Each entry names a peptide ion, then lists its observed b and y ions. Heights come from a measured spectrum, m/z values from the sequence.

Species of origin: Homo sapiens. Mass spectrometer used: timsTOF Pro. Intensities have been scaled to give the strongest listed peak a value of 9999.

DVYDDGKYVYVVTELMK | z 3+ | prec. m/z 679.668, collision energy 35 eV
391.24 (5097) y3
520.28 (3894) y4
621.33 (4038) y5
665.24 (2739) b6
715.39 (1682) y12++
720.40 (2981) y6
772.91 (2981) y13++
793.34 (3701) b7
819.46 (9999) y7
830.42 (3654) y14++
911.95 (3029) y15++
956.40 (5527) b8
982.53 (1971) y8

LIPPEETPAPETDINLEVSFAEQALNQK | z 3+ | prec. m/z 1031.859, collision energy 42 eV
389.21 (4313) y3
573.34 (9999) y5
780.41 (2157) b7
830.44 (9021) y7
901.47 (4608) y8
948.50 (883) b9
1135.57 (5000) y10

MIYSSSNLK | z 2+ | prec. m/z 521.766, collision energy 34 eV
245.13 (7729) b2
374.24 (4609) y3
461.27 (5600) y4
548.30 (4043) y5
635.34 (7304) y6
798.40 (9999) y7
911.48 (2198) y8

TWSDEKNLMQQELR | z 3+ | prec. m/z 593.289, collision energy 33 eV
288.13 (6733) b2
288.20 (8163) y2
545.30 (2347) y4
673.36 (4387) y5
745.87 (8876) y12++
804.40 (3061) y6
917.49 (5307) y7
1031.53 (9999) y8